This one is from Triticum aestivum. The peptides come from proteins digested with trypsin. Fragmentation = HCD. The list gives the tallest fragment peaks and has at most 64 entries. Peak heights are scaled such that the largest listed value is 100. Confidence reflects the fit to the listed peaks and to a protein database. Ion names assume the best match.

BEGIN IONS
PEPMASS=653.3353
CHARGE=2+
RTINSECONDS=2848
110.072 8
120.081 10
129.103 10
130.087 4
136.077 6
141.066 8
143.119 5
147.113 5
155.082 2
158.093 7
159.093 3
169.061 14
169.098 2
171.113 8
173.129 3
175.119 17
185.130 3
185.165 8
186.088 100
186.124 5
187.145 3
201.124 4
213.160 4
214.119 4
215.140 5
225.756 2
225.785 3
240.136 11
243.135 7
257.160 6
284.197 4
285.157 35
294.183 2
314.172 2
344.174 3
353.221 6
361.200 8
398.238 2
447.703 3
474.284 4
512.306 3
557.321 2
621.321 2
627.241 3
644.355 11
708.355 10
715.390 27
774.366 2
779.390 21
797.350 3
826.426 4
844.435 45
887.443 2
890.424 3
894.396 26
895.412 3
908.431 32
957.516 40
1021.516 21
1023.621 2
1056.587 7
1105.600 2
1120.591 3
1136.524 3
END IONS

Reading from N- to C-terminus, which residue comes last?
The residue is arginine (R).

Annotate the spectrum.
b2 (186.088); y7-64 (844.435); y8-64 (957.516); b3 (285.157); y7 (908.431); y6-64 (715.390); y8 (1021.516); y6 (779.390); y1 (175.119); b2-17 (169.061); y5-64 (644.355); y5 (708.355); y2 (361.200); int(VL-28) (185.165); y9-64 (1056.587); int(LE) (243.135); a2 (158.093); a3 (257.160); int(NV-28) (186.124); int(LE-28) (215.140); int(VL) (213.160); int(NV) (214.119); y3 (474.284); y9 (1120.591); y2-17 (344.174); y7-18 (890.424); Imm-W (159.093); int(LEA) (314.172); y4-64 (557.321); y4 (621.321); b4 (398.238)

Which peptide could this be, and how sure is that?
ANVLEASM(+15.99)LWR, 0.99

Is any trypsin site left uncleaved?
Zero missed sites.

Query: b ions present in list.
b2, b3 and b4.